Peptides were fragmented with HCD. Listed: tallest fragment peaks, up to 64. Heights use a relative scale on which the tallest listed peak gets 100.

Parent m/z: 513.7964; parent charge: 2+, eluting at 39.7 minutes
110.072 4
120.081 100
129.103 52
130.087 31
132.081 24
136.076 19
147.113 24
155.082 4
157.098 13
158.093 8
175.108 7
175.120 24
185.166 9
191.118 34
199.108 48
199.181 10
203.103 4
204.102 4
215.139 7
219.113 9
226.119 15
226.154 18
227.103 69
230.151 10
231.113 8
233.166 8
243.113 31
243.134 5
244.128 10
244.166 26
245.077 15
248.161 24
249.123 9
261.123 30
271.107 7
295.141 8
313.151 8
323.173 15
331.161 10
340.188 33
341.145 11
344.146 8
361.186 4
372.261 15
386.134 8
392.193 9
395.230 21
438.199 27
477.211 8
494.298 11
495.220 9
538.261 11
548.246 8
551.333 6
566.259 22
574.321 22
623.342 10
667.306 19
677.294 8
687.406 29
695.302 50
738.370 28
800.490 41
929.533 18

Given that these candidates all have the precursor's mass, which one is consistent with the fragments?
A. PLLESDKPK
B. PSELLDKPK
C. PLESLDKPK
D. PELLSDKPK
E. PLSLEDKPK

D: PELLSDKPK. Matched ions (b and y): 5 for A, 4 for B, 6 for C, 9 for D and 4 for E.

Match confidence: 99%
Marked peaks: {"129.103": "y1-H2O", "130.087": "y1-NH3", "147.113": "y1", "199.108": "a2", "226.154": "y2-H2O", "227.103": "b2", "244.166": "y2", "313.151": "int. SDK-H2O", "331.161": "int. SDK", "340.188": "b3", "372.261": "y3", "574.321": "y5", "687.406": "y6", "800.490": "y7", "929.533": "y8"}